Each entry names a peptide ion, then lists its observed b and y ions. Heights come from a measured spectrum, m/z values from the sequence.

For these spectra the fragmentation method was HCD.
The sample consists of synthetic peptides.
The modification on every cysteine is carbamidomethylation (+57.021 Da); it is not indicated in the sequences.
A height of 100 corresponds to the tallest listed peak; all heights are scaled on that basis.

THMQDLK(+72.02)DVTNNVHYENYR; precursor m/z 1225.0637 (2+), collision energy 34
175.1190 14 y1+
239.1139 100 b2+
338.1823 10 y2+
370.1544 58 b3+
452.2252 26 y3+
498.2129 13 b4+
581.2678 28 y4+
613.2399 41 b5+
726.3239 30 b6+
744.3311 42 y5+
881.3900 58 y6+
926.4400 9 b7+
980.4584 10 y7+
1041.4669 19 b8+
1094.5013 17 y8+
1208.5443 31 y9+
1309.5920 49 y10+
1408.6604 34 y11+
1523.6874 41 y12+
1568.7373 10 b13+
1723.8035 23 y13+
1836.8875 9 y14+
1951.9144 9 y15+

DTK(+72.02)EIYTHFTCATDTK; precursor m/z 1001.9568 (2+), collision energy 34
147.1128 25 y1+
217.0819 12 b2+
248.1605 100 y2+
363.1874 23 y3+
417.1980 80 b3+
464.2351 21 y4+
535.2722 19 y5+
546.2406 91 b4+
659.3246 20 b5+
923.4357 9 b7+
1060.4945 12 b8+
1207.5630 12 b9+

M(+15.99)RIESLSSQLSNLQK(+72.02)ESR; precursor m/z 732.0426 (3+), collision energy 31
175.1190 100 y1+
262.1510 22 y2+
296.1585 10 y4++
373.6969 12 b6++
391.1936 51 y3+
417.2129 45 b7++
524.7582 19 b9++
546.2704 36 b4+
573.8093 10 y9++
581.3002 29 b10++
591.3097 31 y4+
719.3682 66 y5+
746.3865 29 b6+
824.9286 1 y14++
832.4523 26 y6+
833.4186 31 b7+
946.4952 42 y7+
1010.5044 3 b17++
1033.5272 80 y8+
1048.5092 74 b9+
1146.6113 17 y9+
1161.5933 11 b10+
1248.6252 1 b11+
1274.6699 6 y10+

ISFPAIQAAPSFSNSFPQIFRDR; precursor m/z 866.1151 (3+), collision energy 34
175.1190 59 y1+
201.1234 19 b2+
297.1613 8 y4++
849.4233 100 y14++
884.9419 58 y15++
920.4604 84 y16++
931.5108 8 y7+
984.4897 98 y17++
1041.0317 45 y18++
1076.5503 46 y19++
1125.0768 74 y20++

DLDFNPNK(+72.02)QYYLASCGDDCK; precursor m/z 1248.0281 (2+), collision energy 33
147.1128 16 y1+
229.1183 55 b2+
344.1452 100 b3+
594.2188 19 y5+
2004.8427 21 y16+